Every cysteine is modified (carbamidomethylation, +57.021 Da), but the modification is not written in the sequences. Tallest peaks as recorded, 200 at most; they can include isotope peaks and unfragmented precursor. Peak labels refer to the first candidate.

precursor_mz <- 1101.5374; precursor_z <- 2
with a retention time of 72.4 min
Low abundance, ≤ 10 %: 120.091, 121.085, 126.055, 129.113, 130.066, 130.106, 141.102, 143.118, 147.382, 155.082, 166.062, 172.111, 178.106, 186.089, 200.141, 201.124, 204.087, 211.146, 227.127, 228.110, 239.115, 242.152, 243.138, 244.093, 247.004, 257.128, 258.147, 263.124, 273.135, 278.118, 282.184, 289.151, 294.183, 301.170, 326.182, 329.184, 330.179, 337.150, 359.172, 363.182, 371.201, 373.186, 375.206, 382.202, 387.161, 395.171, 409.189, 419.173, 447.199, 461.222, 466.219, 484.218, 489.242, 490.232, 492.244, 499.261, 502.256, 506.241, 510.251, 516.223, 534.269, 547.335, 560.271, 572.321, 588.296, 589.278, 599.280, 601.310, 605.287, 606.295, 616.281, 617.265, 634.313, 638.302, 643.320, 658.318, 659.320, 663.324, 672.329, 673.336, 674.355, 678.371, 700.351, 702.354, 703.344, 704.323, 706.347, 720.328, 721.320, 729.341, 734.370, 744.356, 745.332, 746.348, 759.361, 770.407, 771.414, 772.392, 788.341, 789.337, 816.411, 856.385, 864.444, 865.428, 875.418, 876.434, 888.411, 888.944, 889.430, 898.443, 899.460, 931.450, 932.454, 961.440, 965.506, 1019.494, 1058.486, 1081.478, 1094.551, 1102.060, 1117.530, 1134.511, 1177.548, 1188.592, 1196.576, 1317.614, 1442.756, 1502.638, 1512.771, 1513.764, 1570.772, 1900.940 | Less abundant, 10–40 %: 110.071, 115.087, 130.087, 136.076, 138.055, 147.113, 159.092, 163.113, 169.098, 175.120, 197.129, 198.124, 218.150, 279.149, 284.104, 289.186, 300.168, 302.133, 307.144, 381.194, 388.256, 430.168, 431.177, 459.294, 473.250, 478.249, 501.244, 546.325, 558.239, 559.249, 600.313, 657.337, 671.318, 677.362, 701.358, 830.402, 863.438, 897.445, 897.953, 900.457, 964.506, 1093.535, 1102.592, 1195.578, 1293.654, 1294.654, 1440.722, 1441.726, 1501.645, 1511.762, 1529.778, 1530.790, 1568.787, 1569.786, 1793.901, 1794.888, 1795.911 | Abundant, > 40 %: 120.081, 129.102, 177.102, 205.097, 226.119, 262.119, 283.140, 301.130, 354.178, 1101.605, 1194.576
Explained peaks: 120.081 (immonium F), 262.119 (b3), 226.119 (internal PQ), 129.102 (y1-H2O), 177.102 (a2), 1194.576 (y11), 354.178 (internal PQGA), 205.097 (b2), 283.140 (internal PQG), 147.113 (y1), 289.186 (y3), 1195.578 (y11 isotope), 1568.787 (y15), 501.244 (internal PQGAF), 381.194 (a4), 1293.654 (y12), 546.325 (y6), 1793.901 (y17), 1440.722 (y13), 964.506 (y9), 198.124 (internal PQ-CO), 218.150 (y2), 600.313 (internal PQGAFV), 1294.654 (y12 isotope), 1569.786 (y15 isotope), 1441.726 (y13 isotope), 677.362 (y7), 897.445 (y17^2), 863.438 (y8), 897.953 (y17^2 isotope), 130.087 (y1-NH3), 159.092 (immonium W), 1093.535 (y10), 388.256 (y4), 459.294 (y5), 1511.762 (y14), 478.249 (a5), 1512.771 (y14 isotope), 201.124 (y2-NH3), 1196.576 (y11 2nd isotope), 965.506 (y9 isotope), 617.265 (b6-NH3), 864.444 (y8 isotope), 589.278 (y11-NH3^2), 744.356 (b8-H2O), 888.944 (y17-NH3^2), 242.152 (internal AVA), 678.371 (y7 isotope), 178.106 (a2 isotope), 1177.548 (y11-NH3), 263.124 (b3 isotope), 121.085 (immonium F isotope), 1513.764 (y14 2nd isotope), 745.332 (b8-NH3), 409.189 (b4), 375.206 (internal GAFV), 616.281 (b6-H2O), 373.186 (internal FPQ), 419.173 (internal TWM), 186.089 (internal QG), 506.241 (b5), 258.147 (internal SAV), 200.141 (y2-H2O), 329.184 (internal SAVA)
Best hit: GFGFPQGAFVTETWMSAVAAK (99%)
PTMs: none
Molecular formula: C103H148N24O28S
Mass error: -0.6 ppm
Share of listed intensity explained: 51%
Backbone bonds with an ion: 19 of 20
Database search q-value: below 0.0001
Observed mass: 2201.060 Da

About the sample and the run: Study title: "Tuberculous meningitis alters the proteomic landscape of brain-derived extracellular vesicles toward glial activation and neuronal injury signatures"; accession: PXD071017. The sample originates from Oryctolagus cuniculus. Recorded for this sample: material: brain-derived extracellular vesicles. Proteolysis was carried out with trypsin. Which instrument? Orbitrap Exploris 240.